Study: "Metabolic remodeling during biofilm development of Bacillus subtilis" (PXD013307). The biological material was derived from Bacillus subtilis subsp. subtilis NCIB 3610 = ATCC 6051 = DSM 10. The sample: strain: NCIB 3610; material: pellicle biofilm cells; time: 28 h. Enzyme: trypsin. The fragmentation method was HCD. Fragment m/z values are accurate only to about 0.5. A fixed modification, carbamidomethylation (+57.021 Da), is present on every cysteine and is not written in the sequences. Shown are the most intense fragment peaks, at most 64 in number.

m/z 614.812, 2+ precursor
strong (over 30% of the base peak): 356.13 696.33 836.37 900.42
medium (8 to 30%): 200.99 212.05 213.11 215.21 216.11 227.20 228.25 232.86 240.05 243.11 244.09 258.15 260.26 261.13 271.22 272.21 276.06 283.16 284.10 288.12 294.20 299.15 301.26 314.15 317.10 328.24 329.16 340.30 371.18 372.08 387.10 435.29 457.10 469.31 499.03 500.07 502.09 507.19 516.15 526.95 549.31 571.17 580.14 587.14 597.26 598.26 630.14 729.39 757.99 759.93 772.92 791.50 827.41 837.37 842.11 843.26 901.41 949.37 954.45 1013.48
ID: GSAIGM[Oxidation]FNFIR
How sure: very strong
Chemical formula: C55H85N15O15S | Explained intensity: 25% | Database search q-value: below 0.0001 | Protein: Uncharacterized MFS-type transporter YvmA (yvmA, O34307) | Protein's organism: Bacillus subtilis | Order not fixed by the main ion series: G1-A3, I10-R11
Peaks accounted for: 216.11 = b(3) | 288.12 = y(2) | 329.16 = b(4) | 435.29 = y(3) | 507.19 = y(8)++ | 549.31 = y(4) | 696.33 = y(5) | 843.26 = y(6) | 900.42 = y(7) | 901.41 = y(7) isotope | 1013.48 = y(8)